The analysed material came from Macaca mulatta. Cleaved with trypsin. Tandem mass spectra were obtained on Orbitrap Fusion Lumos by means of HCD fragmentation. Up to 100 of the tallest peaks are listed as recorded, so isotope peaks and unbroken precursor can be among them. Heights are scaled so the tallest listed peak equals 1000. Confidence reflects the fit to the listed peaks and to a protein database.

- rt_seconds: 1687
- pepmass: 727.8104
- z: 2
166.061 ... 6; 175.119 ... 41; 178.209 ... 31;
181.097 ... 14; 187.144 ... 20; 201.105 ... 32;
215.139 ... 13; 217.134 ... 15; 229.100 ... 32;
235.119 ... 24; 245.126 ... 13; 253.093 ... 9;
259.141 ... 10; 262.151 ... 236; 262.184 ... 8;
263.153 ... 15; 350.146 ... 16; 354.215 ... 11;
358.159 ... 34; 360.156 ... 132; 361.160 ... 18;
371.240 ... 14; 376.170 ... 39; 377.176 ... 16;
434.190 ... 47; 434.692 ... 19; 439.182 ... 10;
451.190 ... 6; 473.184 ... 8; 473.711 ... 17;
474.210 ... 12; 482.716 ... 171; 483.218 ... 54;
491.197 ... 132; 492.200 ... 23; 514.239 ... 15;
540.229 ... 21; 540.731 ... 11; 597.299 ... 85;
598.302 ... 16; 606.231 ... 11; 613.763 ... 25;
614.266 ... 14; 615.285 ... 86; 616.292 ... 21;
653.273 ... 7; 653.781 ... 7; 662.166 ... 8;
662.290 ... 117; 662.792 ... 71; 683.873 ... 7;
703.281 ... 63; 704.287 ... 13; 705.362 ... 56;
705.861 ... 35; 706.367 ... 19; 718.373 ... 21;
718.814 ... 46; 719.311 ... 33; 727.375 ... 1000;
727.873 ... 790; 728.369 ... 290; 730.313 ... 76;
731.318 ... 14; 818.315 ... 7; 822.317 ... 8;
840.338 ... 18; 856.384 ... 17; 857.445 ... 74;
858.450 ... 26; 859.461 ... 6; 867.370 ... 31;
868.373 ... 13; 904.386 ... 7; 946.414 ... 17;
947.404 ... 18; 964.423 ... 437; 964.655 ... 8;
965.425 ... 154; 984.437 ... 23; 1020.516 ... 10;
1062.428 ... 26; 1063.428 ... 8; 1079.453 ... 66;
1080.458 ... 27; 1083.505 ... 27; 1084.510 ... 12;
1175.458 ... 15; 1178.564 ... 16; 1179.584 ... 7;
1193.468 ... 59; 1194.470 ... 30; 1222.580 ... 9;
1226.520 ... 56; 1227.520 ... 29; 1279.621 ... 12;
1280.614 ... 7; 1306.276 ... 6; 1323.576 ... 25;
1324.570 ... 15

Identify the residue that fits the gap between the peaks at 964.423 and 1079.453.
The separation is 115.030, consistent with aspartate (D) at residue mass 115.027.

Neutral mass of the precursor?
Neutral mass: 1453.606 Da; formula: (m/z − 1.00728) × 2.

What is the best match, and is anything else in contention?
MPFDPHDTHDSR (99%)

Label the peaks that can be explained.
m/z 175.119: y1
m/z 262.151: y2
m/z 514.239: y4
m/z 615.285: y5
m/z 730.313: y6
m/z 867.370: y7
m/z 434.190: y7++
m/z 964.423: y8
m/z 482.716: y8++
m/z 1079.453: y9
m/z 540.229: y9++
m/z 1226.520: y10
m/z 613.763: y10++
m/z 1323.576: y11
m/z 662.290: y11++
m/z 229.100: b2
m/z 376.170: b3
m/z 491.197: b4
m/z 840.338: b7
m/z 1193.468: b10
m/z 245.126: y2-NH3
m/z 360.156: y3-NH3
m/z 946.414: y8-H2O
m/z 947.404: y8-NH3
m/z 473.711: y8-H2O++
m/z 1062.428: y9-NH3
m/z 653.781: y11-NH3++
m/z 358.159: b3-H2O
m/z 473.184: b4-H2O
m/z 1175.458: b10-H2O
m/z 201.105: a2
m/z 235.119: PH internal
m/z 253.093: HD internal
m/z 350.146: DPH internal
m/z 703.281: PHDTHD internal
m/z 263.153: y2 isotope
m/z 361.160: y3-NH3 isotope
m/z 377.176: b3 isotope
m/z 434.692: y7++ isotope
m/z 474.210: y8-H2O++ isotope
m/z 483.218: y8++ isotope
m/z 492.200: b4 isotope
m/z 540.731: y9++ isotope
m/z 614.266: y10++ isotope
m/z 616.292: y5 isotope
m/z 662.792: y11++ isotope
m/z 704.287: PHDTHD internal isotope
m/z 731.318: y6 isotope
m/z 868.373: y7 isotope
m/z 965.425: y8 isotope
m/z 1063.428: y9-NH3 isotope
m/z 1080.458: y9 isotope
m/z 1194.470: b10 isotope
m/z 1227.520: y10 isotope
m/z 1324.570: y11 isotope
Further peaks fit a co-eluting peptide: TLRVQGSDYSATR, charge 2, m/z 727.37; its peaks: b2 215.139, b3 371.240, y5 597.299, y8 856.384, b8 857.445, y9 984.437, b9 1020.516, y10 1083.505, b12 1279.621